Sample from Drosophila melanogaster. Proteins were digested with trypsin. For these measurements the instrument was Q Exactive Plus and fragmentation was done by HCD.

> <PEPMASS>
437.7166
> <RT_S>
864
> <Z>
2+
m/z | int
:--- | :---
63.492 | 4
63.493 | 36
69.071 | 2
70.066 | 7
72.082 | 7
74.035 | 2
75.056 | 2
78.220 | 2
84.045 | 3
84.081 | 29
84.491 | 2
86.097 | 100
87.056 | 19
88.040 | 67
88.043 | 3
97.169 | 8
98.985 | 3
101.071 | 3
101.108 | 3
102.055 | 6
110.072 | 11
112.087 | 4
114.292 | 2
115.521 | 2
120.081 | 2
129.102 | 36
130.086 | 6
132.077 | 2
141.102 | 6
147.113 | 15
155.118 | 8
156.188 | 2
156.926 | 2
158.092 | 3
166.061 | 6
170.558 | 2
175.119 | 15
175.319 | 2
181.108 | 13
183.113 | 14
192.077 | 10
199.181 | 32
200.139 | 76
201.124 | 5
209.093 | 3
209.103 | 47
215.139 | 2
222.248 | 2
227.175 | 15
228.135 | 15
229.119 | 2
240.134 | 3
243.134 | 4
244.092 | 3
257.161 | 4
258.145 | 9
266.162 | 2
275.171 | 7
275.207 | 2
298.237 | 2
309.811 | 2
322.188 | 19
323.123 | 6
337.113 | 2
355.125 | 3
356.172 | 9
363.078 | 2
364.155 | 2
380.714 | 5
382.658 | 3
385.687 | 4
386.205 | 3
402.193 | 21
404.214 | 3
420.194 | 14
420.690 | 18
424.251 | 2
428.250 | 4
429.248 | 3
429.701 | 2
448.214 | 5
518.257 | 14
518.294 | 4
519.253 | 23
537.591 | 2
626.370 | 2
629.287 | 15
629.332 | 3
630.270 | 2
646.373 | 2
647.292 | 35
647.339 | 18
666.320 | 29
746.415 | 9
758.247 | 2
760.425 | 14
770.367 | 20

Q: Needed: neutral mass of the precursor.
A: Applying (m/z − 1.00728) × 2 yields 873.419 Da.

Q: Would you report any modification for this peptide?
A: No, there is none to report.

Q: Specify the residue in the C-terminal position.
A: Lysine, written K.

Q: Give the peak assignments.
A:
ion	m/z
y1 +K	147.113
y2 +Q	275.171
y3 +E	404.214
y4 +N	518.257
b2 +NL	228.135
y1-H2O	129.102
y1-NH3	130.086
y2-H2O	257.161
y2-NH3	258.145
y3-H2O	386.205
y5-H2O	629.287
y5-NH3	630.270
a1	87.056
a2	200.139
imm. E-H2O	84.045
imm. K-NH3	84.081
imm. L/I	86.097
imm. Q	101.071
imm. K	101.108
imm. E	102.055

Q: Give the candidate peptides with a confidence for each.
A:
* NLENEQK | high

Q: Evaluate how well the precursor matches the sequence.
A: A theoretical m/z of 437.7169 puts the error at -0.6 ppm.

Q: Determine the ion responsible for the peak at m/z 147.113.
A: The peak at m/z 147.113 is the ion y1, which here means the last residue (K), charge 1+.

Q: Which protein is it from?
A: Rho-associated protein kinase (Rok, Q9U779), residues 540 to 546.